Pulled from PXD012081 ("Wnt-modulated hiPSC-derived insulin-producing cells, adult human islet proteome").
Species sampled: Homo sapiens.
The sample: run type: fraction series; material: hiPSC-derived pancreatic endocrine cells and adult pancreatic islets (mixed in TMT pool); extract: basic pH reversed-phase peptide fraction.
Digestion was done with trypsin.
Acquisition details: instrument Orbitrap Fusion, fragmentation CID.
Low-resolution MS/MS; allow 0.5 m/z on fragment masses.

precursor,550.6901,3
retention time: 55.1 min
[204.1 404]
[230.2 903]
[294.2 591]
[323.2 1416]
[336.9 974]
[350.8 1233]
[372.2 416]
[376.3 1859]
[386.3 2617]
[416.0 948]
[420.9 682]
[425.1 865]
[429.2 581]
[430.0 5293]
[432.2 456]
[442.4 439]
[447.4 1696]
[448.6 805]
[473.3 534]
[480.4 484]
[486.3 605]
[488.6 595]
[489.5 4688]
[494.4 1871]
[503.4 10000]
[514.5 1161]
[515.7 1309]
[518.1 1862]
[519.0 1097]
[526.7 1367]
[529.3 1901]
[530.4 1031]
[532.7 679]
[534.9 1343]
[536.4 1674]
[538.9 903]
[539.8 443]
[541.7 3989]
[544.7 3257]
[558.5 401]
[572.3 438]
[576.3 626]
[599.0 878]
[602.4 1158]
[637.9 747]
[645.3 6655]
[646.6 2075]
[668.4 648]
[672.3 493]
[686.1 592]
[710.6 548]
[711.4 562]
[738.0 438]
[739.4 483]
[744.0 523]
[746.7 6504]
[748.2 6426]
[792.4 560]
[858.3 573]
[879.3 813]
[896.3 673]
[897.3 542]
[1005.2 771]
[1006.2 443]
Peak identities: 376.3 y1; 447.4 y2; 645.3 y4; 323.2 y4++; 879.3 y6; 350.8 b2++; 386.3 b3++; 430.0 b4++; 503.4 b5++; 602.4 b7++; 637.9 b8++; 494.4 b5-H2O++; 544.7 precursor-H2O+++
Proposed peptide: [TMT6plex]-K[TMT6plex]IASFPTAK[TMT6plex] [0.99]
Modified residues: a TMT 6/10/11-plex tag on the N-terminus, a TMT 6/10/11-plex tag on K1 and a TMT 6/10/11-plex tag on K9
Elemental formula: C69[13C]12H135N14[15N]3O18
Calculated monoisotopic mass: 1649.0485 Da
Error: +0.0 ppm
Share of listed intensity explained: 40%
Bonds covered: 6 of 8
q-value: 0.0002
Source protein: G-rich sequence factor 1 (GRSF1, Q12849)
Protein positions: 340-348
Protein's organism: Homo sapiens
Neutral mass: 1649.048 Da
Order taken from the database: K1-I2, P6-T7